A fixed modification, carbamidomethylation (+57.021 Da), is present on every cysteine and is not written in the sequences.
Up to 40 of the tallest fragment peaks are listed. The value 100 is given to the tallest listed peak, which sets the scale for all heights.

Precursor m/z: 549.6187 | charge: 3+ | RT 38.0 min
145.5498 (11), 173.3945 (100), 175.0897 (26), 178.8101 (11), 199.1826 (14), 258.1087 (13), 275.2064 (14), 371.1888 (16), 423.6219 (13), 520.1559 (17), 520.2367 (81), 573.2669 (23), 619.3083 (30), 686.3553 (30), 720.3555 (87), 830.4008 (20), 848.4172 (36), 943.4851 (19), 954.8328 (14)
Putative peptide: AMEQLILQTVSEER - 90%
PTMs: none
Chemical formula: C69H119N19O25S
Calculated mass: 1645.8345 Da
Precursor error: -0.2 ppm
Bond coverage: 6 of 13
From protein: Acetophenone carboxylase delta subunit (apc4, A0A0D8FXP2)
Residues: 230-243
Organism: Ferrimicrobium acidiphilum
Observed mass: 1645.834 Da
Residues whose order the peaks leave open: A1-L5, S11-R14
Interpreted peaks: 520.2367 = y4 | 619.3083 = y5 | 720.3555 = y6 | 848.4172 = y7 | 573.2669 = b5 | 686.3553 = b6 | 830.4008 = y7-H2O | 943.4851 = y8-H2O | 175.0897 = a2 | 258.1087 = int(EQ)

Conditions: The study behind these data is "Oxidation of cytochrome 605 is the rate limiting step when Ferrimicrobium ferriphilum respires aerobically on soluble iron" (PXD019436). Sample organism: Ferrimicrobium acidiphilum DSM 19497. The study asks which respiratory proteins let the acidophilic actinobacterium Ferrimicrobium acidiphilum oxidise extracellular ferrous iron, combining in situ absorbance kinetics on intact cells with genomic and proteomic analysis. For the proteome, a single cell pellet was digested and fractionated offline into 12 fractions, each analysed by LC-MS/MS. Conditions of this sample: run type: fraction series; strain: DSM 19497; material: cells; fraction: basic reverse phase fraction 10. The proteins underwent trypsin digestion. Note that the data were acquired on Orbitrap Fusion with HCD fragmentation.